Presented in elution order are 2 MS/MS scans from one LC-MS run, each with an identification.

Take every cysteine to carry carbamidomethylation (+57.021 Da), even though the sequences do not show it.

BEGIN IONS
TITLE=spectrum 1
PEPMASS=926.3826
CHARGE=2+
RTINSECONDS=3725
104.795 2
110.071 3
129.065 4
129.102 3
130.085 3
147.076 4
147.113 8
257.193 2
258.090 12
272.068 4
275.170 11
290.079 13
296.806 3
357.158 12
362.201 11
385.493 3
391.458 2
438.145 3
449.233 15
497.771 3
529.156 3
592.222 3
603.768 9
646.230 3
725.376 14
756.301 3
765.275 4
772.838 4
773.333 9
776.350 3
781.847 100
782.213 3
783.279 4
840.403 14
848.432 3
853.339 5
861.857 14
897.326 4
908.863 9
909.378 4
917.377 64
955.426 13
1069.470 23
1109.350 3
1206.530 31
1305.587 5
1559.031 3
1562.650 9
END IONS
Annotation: 110.07 -> immonium H; 129.07 -> internal GA; 129.10 -> y1-H2O; 130.09 -> y1-NH3; 147.11 -> y1; 258.09 -> internal CP; 272.07 -> b2-H2O; 275.17 -> y3; 290.08 -> b2; 357.16 -> internal PCV; 362.20 -> y4; 449.23 -> y5; 529.16 -> b4-H2O; 603.77 -> y11 2+; 646.23 -> b5; 725.38 -> y7; 765.28 -> b6-H2O; 772.84 -> y14-H2O 2+; 773.33 -> y14-NH3 2+; 781.85 -> y14 2+; 783.28 -> b6; 840.40 -> y8; 861.86 -> y15 2+; 897.33 -> b7; 917.38 -> precursor-H2O 2+; 955.43 -> y9; 1069.47 -> y10; 1206.53 -> y11; 1305.59 -> y12
Proposed peptides:
* ECPCVHNN[Deamidated]DLYSSGAK (confidence 99%)
Elemental formula: C75H114N22O29S2

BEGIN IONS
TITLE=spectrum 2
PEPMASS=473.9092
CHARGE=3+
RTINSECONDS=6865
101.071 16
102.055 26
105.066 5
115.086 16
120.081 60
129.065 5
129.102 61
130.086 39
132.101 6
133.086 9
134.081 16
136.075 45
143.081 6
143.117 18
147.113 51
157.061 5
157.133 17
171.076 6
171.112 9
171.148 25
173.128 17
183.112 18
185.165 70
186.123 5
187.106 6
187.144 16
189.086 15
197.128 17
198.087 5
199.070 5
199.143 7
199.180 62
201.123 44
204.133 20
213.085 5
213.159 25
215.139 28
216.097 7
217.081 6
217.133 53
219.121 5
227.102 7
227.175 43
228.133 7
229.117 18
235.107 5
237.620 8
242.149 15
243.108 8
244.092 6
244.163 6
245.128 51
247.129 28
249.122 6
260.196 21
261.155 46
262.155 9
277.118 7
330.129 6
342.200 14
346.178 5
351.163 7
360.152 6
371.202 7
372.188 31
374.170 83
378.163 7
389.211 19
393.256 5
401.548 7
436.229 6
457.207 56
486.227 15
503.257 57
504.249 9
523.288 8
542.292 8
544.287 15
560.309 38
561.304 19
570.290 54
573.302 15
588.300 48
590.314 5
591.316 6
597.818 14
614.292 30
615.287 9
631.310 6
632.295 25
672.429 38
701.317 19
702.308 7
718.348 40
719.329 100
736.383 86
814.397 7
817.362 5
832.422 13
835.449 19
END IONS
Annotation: 101.07 -> immonium Q; 102.06 -> immonium E; 120.08 -> immonium F; 129.10 -> y1-H2O; 130.09 -> y1-NH3; 147.11 -> y1; 173.13 -> internal LS-CO; 183.11 -> internal LS-H2O; 186.12 -> y2-H2O; 187.11 -> y2-NH3; 187.14 -> internal TL-CO; 189.09 -> internal SQ[Deamidated]-CO; 197.13 -> internal TL-H2O; 199.07 -> internal SQ[Deamidated]-H2O; 199.18 -> internal LL-CO; 201.12 -> internal LS; 204.13 -> y2; 215.14 -> internal TL; 216.10 -> internal Q[Deamidated]N-CO; 217.08 -> internal SQ[Deamidated]; 217.13 -> a2; 227.18 -> internal LL; 243.11 -> internal NQ; 244.09 -> internal Q[Deamidated]N; 245.13 -> b2; 249.12 -> internal FE-CO; 261.16 -> y3; 277.12 -> internal FE; 346.18 -> a3; 351.16 -> y7-H2O 2+; 360.15 -> internal FET-H2O; 371.20 -> y4-H2O; 372.19 -> y4-NH3; 374.17 -> b3; 378.16 -> internal FET; 389.21 -> y4; 457.21 -> b4-H2O; 486.23 -> y5-NH3; 503.26 -> y5; 560.31 -> a5; 570.29 -> b5-H2O; 588.30 -> b5; 632.30 -> y6; 701.32 -> y7-H2O; 702.31 -> y7-NH3; 719.33 -> y7; 814.40 -> y8-H2O; 832.42 -> y8
Proposed peptides:
* PFETLLSQ[Deamidated]NQGGK (confidence 95%)
Elemental formula: C62H98N16O22

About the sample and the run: Sample species: Homo sapiens. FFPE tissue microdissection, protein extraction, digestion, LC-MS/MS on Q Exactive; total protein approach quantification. Sample details: material: colorectal tissue, microdissected cells (FFPE); clinical group: normal mucosa. The sample was digested using trypsin. The spectra were recorded with HCD fragmentation.